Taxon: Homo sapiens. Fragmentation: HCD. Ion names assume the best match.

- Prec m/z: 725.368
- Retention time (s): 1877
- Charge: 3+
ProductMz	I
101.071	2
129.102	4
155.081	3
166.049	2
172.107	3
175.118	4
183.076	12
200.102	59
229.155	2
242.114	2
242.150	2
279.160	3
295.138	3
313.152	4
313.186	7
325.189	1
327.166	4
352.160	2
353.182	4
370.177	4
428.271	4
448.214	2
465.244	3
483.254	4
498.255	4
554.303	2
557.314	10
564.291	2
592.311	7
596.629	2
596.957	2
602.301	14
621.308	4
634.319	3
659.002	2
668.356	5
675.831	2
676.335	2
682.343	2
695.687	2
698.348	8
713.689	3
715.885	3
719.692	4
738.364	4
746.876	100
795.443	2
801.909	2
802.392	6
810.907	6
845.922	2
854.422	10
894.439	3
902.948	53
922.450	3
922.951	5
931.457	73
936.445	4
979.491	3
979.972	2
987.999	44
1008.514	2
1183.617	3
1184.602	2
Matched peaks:
y1 175.12
y3 428.27
y4 557.31
y4^2 279.16
y10 1183.62
y10^2 592.31
y12^2 698.35
y13^2 746.88
y14^2 810.91
y15^2 854.42
y16^2 902.95
y17^2 931.46
y17^3 621.31
y18^2 988.00
y18^3 659.00
b2 200.10
b3 313.19
b7 682.34
y13-NH3^2 738.36
y14-NH3^2 802.39
y16-NH3^2 894.44
y17-H2O^2 922.45
y17-NH3^2 922.95
y18-NH3^2 979.49
b2-NH3 183.08
b4-NH3 353.18
a2 172.11
parent-NH3^3 719.69
int GP 155.08
int GPS 242.11
int QL 242.15
int PSQ-H2O 295.14
int PSQ 313.15
immonium Q 101.07
Likeliest peptide: AQLGPSQPPDLAQAQDEPRR
Estimated confidence: 99%
Modified residues: none
Elemental formula: C91H148N30O32
Monoisotopic mass: 2173.0876 Da
Explained intensity: 84%
Protein match: Transcriptional activator protein Pur-alpha (PURA, Q00577)
Order not fixed by the main ion series: A1-Q2, P9-D10, L11-D16, P18-R19